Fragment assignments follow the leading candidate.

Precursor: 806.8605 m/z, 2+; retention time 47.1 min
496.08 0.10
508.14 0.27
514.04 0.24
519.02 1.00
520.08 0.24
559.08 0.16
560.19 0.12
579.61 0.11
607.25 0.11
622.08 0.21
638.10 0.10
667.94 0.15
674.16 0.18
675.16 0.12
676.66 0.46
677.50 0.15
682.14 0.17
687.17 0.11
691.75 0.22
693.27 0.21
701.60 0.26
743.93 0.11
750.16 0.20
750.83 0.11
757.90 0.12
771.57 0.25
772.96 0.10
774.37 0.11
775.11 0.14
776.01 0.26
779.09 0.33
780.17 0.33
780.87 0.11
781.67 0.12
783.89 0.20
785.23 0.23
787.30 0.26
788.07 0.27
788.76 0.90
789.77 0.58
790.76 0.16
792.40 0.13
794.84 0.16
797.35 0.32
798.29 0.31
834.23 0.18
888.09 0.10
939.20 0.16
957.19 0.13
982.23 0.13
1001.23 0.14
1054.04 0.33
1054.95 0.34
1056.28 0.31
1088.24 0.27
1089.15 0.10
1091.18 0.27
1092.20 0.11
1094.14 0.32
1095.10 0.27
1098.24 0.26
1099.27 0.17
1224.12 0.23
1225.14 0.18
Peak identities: y4 at 519.02; y5 +Y at 682.14; y6 +P at 779.09; y7 +C[Carbamidomethyl] at 939.20; y8 +D at 1054.04; y10 +GI at 1224.12; y11^2 +Q at 676.66; y12^2 +F at 750.16; b5 at 559.08; b6 +D at 674.16; b7 +C[Carbamidomethyl] at 834.23; b9 +PY at 1094.14; y4 iso1 at 520.08; b9 iso1 at 1095.10; y10 iso1 at 1225.14
Possible sequences:
#1 IFQGIDC[Carbamidomethyl]PYPC[Carbamidomethyl]DK	99%
Modified residues: carbamidomethylation on C7 and carbamidomethylation on C11 | Formula: C71H105N17O22S2 | Calculated monoisotopic mass: 1611.7062 Da | Bond coverage: 8 of 12 | Stretches of unproven order: G4-I5, P10-K13

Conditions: Proteins were cut into peptides with trypsin. Note that fragmentation was by CID. Fragment tolerance: 0.5 m/z.